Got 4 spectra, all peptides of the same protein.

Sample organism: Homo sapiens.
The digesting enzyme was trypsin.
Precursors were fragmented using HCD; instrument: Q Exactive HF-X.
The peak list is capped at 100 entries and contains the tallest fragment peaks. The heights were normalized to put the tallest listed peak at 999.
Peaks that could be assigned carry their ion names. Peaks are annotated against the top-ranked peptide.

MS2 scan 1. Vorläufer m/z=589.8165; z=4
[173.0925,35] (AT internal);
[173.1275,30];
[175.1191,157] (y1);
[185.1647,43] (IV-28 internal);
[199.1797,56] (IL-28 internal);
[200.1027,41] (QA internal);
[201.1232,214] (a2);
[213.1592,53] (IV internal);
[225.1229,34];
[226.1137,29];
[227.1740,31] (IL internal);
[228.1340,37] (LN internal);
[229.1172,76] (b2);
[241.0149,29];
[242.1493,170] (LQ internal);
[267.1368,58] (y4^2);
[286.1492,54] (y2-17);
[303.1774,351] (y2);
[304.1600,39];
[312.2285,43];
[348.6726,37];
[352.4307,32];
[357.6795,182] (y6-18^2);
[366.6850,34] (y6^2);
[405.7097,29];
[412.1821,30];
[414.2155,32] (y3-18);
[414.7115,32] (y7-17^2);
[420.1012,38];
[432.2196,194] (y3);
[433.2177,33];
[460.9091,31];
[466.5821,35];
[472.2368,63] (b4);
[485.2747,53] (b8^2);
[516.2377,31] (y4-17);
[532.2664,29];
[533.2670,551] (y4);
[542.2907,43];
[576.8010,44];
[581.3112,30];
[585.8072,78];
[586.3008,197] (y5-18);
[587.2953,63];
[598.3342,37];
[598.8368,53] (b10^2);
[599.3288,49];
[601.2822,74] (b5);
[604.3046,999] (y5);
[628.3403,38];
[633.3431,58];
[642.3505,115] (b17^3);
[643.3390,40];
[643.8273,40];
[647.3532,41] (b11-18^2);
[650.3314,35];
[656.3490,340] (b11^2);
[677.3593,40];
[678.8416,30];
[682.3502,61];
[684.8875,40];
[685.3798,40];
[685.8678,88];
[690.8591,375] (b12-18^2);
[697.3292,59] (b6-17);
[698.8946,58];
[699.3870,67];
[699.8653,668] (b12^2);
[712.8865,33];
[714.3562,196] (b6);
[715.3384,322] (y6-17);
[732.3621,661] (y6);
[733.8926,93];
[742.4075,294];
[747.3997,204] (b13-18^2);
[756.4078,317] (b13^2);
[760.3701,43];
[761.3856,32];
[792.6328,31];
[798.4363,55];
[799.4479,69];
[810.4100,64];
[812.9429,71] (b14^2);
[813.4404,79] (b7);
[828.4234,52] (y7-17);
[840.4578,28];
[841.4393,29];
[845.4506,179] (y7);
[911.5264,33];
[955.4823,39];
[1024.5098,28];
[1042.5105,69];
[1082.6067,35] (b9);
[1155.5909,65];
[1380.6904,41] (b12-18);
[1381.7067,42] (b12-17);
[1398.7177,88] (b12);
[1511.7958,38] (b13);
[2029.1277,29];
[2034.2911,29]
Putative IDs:
1. DLKDEIVRLNDSILQATEQR: high

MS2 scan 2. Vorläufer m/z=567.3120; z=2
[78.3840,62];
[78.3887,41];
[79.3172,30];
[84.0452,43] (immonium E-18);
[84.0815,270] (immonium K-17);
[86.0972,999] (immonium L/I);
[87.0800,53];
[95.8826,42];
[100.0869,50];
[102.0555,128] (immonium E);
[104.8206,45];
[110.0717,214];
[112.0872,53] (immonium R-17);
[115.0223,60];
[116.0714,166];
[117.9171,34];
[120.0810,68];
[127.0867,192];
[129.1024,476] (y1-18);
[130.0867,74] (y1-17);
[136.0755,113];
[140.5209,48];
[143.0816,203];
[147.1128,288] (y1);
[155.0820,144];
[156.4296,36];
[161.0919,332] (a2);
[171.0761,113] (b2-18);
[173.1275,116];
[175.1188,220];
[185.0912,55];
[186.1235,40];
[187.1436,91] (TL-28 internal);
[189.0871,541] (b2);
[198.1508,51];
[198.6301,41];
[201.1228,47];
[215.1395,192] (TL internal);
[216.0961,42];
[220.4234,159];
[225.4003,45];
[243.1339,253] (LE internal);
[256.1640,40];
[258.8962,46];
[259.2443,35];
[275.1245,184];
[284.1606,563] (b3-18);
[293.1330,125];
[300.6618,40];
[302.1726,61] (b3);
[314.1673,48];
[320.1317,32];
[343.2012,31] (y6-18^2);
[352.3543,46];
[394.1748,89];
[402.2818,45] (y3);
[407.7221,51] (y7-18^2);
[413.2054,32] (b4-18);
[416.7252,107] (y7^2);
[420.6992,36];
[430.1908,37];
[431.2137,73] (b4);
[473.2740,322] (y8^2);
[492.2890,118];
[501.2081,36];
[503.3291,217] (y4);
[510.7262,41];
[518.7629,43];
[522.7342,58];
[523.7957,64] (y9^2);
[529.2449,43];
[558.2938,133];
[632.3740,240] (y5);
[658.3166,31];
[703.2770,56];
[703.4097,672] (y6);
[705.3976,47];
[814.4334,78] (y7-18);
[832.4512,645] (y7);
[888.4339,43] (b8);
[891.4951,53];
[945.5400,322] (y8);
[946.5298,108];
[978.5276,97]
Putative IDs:
1. STLEAETRVK: high

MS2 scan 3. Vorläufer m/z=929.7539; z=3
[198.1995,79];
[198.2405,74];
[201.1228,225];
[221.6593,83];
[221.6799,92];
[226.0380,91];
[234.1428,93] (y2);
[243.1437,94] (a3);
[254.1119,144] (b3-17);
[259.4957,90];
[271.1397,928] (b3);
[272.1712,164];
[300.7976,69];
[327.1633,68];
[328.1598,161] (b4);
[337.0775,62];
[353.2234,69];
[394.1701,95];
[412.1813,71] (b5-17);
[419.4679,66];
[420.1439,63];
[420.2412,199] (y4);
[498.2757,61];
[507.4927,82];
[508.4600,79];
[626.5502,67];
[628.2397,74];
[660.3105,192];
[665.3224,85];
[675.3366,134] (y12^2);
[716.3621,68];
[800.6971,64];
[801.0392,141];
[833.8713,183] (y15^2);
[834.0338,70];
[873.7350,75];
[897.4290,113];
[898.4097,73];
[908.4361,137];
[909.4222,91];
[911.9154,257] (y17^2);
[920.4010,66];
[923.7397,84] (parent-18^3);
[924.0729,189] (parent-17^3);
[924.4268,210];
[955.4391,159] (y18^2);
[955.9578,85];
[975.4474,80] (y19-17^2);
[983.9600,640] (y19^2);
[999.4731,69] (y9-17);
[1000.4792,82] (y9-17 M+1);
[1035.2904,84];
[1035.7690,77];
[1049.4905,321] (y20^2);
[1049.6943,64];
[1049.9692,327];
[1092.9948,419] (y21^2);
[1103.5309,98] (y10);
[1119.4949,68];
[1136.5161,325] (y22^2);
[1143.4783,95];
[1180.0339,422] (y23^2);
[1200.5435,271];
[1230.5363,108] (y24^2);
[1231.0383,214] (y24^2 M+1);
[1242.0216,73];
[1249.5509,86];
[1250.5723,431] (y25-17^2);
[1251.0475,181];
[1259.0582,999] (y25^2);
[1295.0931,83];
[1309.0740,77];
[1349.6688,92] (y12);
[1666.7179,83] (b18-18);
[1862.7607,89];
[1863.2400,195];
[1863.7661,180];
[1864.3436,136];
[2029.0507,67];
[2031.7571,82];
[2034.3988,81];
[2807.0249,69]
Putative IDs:
1. NGVGTSSSMGSGVSDDVFSSSRHESVSK: high

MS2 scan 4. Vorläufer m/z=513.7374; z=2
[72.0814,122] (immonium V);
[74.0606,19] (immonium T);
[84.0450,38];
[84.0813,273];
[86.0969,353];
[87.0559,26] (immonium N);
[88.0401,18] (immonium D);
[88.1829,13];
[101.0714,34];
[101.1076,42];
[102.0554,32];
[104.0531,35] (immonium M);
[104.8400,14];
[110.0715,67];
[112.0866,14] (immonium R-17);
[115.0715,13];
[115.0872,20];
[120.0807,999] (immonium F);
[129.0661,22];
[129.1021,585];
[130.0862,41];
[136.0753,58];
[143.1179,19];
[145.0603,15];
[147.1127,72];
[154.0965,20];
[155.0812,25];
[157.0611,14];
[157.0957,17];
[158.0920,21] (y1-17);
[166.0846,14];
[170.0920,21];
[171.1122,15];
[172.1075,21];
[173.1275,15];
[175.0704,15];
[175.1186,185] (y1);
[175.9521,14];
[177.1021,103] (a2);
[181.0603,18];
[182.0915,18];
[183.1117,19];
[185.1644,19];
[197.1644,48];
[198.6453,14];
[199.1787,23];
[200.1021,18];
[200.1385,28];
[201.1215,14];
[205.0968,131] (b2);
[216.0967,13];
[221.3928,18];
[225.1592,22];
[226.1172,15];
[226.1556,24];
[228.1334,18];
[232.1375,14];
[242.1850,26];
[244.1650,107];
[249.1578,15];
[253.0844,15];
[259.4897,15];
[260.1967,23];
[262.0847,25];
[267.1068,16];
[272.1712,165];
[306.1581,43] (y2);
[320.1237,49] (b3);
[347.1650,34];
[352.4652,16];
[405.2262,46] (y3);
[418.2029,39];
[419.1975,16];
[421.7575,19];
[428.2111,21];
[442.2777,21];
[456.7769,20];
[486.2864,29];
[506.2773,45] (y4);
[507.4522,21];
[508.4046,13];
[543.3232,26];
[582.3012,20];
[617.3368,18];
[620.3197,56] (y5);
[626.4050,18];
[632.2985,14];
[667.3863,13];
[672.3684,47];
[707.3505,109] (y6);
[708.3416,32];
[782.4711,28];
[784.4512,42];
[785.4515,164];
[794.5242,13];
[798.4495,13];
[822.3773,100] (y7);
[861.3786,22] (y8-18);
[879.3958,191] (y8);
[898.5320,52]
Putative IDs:
1. FGDSNTVMR: high

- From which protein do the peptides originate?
  Desmoplakin (DSP, P15924).